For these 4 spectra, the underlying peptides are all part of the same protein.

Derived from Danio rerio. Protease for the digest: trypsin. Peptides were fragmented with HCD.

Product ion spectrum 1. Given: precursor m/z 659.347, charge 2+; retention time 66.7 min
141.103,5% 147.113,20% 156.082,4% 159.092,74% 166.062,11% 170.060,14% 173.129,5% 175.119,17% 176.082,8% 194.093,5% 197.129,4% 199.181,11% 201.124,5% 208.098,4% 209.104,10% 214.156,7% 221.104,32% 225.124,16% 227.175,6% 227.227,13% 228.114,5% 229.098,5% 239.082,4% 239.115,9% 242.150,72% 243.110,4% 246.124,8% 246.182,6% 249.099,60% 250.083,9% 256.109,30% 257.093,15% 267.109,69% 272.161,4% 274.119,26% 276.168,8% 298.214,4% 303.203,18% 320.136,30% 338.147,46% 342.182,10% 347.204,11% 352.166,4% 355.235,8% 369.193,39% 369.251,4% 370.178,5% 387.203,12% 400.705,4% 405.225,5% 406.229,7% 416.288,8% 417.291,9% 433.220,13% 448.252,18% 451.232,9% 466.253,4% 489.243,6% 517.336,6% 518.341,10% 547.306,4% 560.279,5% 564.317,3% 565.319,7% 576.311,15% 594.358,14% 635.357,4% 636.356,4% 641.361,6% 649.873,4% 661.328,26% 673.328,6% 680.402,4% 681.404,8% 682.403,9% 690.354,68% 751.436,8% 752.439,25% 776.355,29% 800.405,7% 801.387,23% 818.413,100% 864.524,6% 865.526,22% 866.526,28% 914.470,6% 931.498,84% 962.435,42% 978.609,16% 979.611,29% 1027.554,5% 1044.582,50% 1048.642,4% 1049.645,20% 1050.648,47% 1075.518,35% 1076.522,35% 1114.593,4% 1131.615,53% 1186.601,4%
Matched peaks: Imm-W (159.092), y1 (175.119), a2 (246.124), b2-18 (256.109), b2 (274.119), y2 (276.168), y3 (347.204), LLQ internal (355.235), b3-18 (369.193), b3 (387.203), y7-18^2 (400.705), y4 (448.252), y8^2 (466.253), y5 (576.311), y6-17 (673.328), y6 (690.354), y7-18 (800.405), y7-17 (801.387), y7 (818.413), y8-17 (914.470), y8 (931.498), y9-17 (1027.554), y9 (1044.582), y10-17 (1114.593), y10 (1131.615)
Rank 1: WSLLQNQTATR
Match confidence: 0.90
Competing matches: none found
Looks chimeric with: EHALLAYTLGVK/2 at m/z 657.88, with y1 (147.113), y2 (246.182), b2 (267.109), y3 (303.203), b3 (338.147), y4 (416.288), b4 (451.232), y5 (517.336), b5 (564.317), y6 (680.402), y7 (751.436), y8 (864.524), y10 (1048.642)

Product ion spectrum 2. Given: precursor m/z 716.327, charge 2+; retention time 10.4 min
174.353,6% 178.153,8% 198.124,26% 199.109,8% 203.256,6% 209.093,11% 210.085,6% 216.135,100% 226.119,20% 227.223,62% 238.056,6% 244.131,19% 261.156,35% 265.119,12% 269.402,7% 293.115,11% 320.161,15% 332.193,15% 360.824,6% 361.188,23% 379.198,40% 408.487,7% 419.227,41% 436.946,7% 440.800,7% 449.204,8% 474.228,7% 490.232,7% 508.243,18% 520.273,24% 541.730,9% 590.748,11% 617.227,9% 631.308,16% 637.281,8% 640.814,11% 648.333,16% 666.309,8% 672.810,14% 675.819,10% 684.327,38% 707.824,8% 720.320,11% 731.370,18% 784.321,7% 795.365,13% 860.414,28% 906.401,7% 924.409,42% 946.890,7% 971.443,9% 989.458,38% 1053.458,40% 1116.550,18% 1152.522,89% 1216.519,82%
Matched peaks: b2-18 (198.124), b2-17 (199.109), b2 (216.135), y2-17 (244.131), y2 (261.156), YE-28 internal (265.119), YE internal (293.115), y3 (332.193), b3-18 (361.188), b3 (379.198), y4 (419.227), b4-18 (490.232), b4 (508.243), y5 (520.273), b9-18^2 (541.730), y6-17 (631.308), b5 (637.281), y11-64^2 (640.814), y6 (648.333), y11^2 (672.810), parent-64^2 (684.327), b6-64 (720.320), y7-64 (731.370), b6 (784.321), y7 (795.365), y8-64 (860.414), y8-18 (906.401), y8 (924.409), y9-64 (989.458), y9 (1053.458), y10-64 (1152.522), y10 (1216.519)
Rank 1: SKYEEM[+15.9949]QTSANK
Match confidence: 0.99
Competing matches: none found

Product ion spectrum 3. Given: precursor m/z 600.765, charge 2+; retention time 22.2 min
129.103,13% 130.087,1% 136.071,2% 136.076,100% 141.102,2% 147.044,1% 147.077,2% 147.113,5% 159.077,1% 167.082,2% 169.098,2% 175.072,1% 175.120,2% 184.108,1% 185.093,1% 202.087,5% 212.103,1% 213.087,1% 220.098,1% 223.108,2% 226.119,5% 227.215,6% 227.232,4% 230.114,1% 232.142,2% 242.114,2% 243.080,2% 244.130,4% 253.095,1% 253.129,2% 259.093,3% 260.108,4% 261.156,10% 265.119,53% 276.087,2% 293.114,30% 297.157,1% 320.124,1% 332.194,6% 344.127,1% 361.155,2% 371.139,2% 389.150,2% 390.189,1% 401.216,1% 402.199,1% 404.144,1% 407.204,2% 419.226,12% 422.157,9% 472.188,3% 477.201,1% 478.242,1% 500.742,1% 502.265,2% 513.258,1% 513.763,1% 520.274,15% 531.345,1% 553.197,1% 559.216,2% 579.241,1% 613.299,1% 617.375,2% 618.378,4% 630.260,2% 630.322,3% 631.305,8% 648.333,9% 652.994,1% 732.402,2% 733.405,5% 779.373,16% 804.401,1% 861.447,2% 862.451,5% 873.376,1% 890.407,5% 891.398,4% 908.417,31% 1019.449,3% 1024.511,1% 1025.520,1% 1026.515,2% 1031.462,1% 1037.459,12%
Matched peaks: y1-18 (129.103), y1-17 (130.087), Imm-Y (136.076), y1 (147.113), SA internal (159.077), QT-18 internal (212.103), QT internal (230.114), y2-17 (244.130), EE internal (259.093), MQ internal (260.108), y2 (261.156), a2 (265.119), b2 (293.114), y3 (332.194), MQT internal (361.155), EMQ-18 internal (371.139), EMQ internal (389.150), y7^2 (390.189), y4-18 (401.216), y4-17 (402.199), b3-18 (404.144), y4 (419.226), b3 (422.157), y5-18 (502.265), y5 (520.274), b4 (553.197), y6-18 (630.322), y6-17 (631.305), y6 (648.333), y7 (779.373), y8-18 (890.407), y8-17 (891.398), y8 (908.417), y9-18 (1019.449), y9 (1037.459)
Rank 1: YEEMQTSANK
Match confidence: 0.99
Competing matches: none found

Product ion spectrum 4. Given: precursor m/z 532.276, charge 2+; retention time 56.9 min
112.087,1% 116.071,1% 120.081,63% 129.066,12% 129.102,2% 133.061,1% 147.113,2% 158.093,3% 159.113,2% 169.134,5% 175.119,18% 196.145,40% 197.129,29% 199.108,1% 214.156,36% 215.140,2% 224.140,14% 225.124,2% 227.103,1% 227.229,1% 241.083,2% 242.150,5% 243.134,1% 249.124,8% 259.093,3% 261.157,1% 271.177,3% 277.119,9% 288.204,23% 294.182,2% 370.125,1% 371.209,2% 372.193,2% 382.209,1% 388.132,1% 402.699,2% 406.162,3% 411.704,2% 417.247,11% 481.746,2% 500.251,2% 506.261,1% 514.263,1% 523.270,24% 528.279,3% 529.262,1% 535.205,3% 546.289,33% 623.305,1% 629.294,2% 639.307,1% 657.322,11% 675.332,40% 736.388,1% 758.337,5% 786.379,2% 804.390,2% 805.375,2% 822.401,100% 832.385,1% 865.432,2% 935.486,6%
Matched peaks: Imm-R-17 (112.087), Imm-F (120.081), y1-17 (158.093), y1 (175.119), a2 (214.156), EI-28 internal (215.140), b2-18 (224.140), b2-17 (225.124), EE-18 internal (241.083), b2 (242.150), EI internal (243.134), FE-28 internal (249.124), EE internal (259.093), y2-17 (271.177), FE internal (277.119), y2 (288.204), b3-18 (371.209), b3-17 (372.193), y6-18^2 (402.699), FEE internal (406.162), y6^2 (411.704), y3 (417.247), b4-18 (500.251), parent-18^2 (523.270), y4-18 (528.279), y4-17 (529.262), FEEE internal (535.205), y4 (546.289), b5-18 (629.294), y5-18 (657.322), y5 (675.332), b6-18 (758.337), y6-18 (804.390), y6-17 (805.375), y6 (822.401), y7 (935.486)
Rank 1: QIFEEEIR
Match confidence: 0.99
Competing matches: none found

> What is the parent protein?
Keratin, type II cytoskeletal 8 (krt8, Q6NWF6).

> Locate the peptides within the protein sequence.
WSLLQNQTATR (147-157), QIFEEEIR (250-257), SKYEEMQTSANK (308-319), YEEMQTSANK (310-319).

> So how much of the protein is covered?
31 of 520 residues, which is 6%.